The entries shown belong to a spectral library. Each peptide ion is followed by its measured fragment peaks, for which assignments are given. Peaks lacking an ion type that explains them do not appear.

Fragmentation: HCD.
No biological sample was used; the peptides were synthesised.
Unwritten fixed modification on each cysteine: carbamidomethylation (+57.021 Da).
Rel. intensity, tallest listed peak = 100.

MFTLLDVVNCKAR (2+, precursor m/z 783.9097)
120.081/15 "immonium F",175.119/17 "y1",187.144/28 "internal-TL-CO",197.128/9 "internal-TL-H2O",
199.180/5 "internal-LL-CO",201.122/2 "internal-LD-CO",214.118/2 "internal-VN",215.139/21 "internal-TL",
221.128/3 "internal-FT-CO",227.176/4 "internal-LL",229.117/3 "internal-LD",231.113/11 "internal-FT-H2O",
246.156/7 "y2",249.123/13 "internal-FT",251.121/88 "a2",275.081/6 "internal-NC",
279.116/54 "b2",289.133/6 "internal-CK",310.212/5 "internal-TLL-H2O",328.185/4 "internal-LDV",
328.224/6 "internal-TLL",342.203/7 "internal-LLD",344.196/14 "internal-FTL-H2O",352.169/3 "a3",
357.222/3 "y3-NH3",362.153/64 "b3-H2O",362.205/5 "internal-FTL",374.148/2 "internal-VNC",
374.201/2 "y6^2",374.249/6 "y3",380.164/58 "b3",403.175/4 "internal-NCK",
423.735/3 "y7^2",443.250/6 "internal-TLLD",465.253/4 "a4",475.234/10 "b4-H2O",
481.248/3 "y8^2",493.248/4 "b4",517.255/5 "y4-NH3",534.282/10 "y4",
537.789/5 "y9^2",631.298/12 "y5-NH3",648.324/33 "y5",730.366/8 "y6-NH3",
747.392/47 "y6",829.435/8 "y7-NH3",846.461/64 "y7",943.477/2 "y8-H2O",
944.461/12 "y8-NH3",961.487/100 "y8",1056.564/2 "y9-H2O",1057.543/7 "y9-NH3",
1074.572/69 "y9",1187.655/22 "y10",1288.703/22 "y11"
Certainty: 99%